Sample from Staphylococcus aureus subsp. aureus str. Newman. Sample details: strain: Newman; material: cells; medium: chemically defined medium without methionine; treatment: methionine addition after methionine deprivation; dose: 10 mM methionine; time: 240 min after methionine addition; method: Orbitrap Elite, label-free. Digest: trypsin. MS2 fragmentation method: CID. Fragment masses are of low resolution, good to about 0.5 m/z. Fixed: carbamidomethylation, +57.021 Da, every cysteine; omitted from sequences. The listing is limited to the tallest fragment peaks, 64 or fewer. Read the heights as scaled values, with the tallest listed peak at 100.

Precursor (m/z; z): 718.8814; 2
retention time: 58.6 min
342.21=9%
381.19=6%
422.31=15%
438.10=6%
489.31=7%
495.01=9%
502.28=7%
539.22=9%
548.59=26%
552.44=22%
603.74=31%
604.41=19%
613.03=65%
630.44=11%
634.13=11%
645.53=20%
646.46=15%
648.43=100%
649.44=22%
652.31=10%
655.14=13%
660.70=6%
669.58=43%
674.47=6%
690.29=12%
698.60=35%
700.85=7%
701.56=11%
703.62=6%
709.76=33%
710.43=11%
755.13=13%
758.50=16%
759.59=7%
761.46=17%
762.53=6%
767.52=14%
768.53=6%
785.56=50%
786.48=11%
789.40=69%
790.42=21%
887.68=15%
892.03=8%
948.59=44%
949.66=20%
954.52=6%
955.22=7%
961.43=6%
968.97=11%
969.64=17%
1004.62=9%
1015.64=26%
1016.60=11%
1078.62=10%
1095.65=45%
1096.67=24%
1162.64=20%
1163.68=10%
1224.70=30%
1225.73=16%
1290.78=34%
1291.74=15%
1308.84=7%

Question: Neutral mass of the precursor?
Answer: The expression (m/z − 1.00728) × 2 evaluates to 1435.748 Da.

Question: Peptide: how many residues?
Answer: The peptide has 11 residues.

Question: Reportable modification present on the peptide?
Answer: No modifications to list.

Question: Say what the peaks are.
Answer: 422.31 y3 | 648.43 y5 | 785.56 y6 | 948.59 y7 | 1095.65 y8 | 548.59 y8^2+ | 1224.70 y9 | 613.03 y9^2+ | 669.58 y10^2+ | 342.21 b3 | 489.31 b4 | 652.31 b5 | 789.40 b6 | 1015.64 b8 | 1162.64 b9 | 1290.78 b10 | 630.44 y5-18 | 767.52 y6-18 | 1078.62 y8-17 | 761.46 a6 | 709.76 prec-18^2+ | 649.44 y5 M+1 | 786.48 y6 M+1 | 790.42 b6 M+1 | 949.66 y7 M+1 | 1016.60 b8 M+1 | 1096.67 y8 M+1 | 1163.68 b9 M+1 | 1225.73 y9 M+1 | 1291.74 b10 M+1

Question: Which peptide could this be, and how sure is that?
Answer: VLEFYHPEFKK (very strong, 99%)

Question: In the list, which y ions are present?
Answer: y3, y5, y6, y7, y8, y9 and y10.

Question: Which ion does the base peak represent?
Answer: m/z 648.43 is y5: the last 5 residues (PEFKK), charge 1+.

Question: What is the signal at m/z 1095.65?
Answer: Assignment for m/z 1095.65: y8, i.e. the last 8 residues (FYHPEFKK), charge 1+.

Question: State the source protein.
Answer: UPF0473 protein NWMN_1516 (NWMN_1516, A6QHF6), residues 34 to 44.